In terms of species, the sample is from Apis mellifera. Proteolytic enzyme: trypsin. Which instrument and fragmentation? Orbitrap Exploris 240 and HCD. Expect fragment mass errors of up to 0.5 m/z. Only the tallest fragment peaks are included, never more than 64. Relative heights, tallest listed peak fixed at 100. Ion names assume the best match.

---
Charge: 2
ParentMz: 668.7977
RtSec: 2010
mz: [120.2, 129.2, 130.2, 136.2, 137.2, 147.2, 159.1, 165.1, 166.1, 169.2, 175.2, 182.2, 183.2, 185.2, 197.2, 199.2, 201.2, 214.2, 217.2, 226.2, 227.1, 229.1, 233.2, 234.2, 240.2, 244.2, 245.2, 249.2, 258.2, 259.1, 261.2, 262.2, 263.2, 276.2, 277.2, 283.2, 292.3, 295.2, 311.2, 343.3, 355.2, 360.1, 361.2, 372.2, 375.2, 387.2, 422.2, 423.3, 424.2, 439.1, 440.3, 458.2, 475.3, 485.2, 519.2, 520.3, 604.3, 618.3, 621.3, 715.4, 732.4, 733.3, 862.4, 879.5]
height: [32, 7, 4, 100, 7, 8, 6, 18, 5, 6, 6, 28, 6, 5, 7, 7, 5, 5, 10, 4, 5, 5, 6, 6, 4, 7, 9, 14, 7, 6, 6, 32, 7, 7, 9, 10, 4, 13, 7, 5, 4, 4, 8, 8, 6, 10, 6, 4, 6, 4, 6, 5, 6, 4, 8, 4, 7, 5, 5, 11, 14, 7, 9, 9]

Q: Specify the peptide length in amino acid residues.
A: 10 amino acid residues.

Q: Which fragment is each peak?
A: 136.2 immonium Y; 165.1 y1-NH3; 182.2 y1; 244.2 b2-H2O; 245.2 b2-NH3; 262.2 b2; 277.2 y2-H2O; 295.2 y2; 343.3 b3-H2O; 361.2 b3; 440.3 y3-H2O; 475.3 b4; 604.3 b5; 715.4 b6-NH3; 732.4 b6; 862.4 y6; 879.5 b7

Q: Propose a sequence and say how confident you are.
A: FNVNEQM(ox)YLY
Confidence in the match: 99%

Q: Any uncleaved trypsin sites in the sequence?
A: Missed sites: 0.

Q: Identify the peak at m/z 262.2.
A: Peak m/z 262.2 -> b2: the first 2 residues (FN), charge 1+.

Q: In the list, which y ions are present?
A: y1, y2 and y6.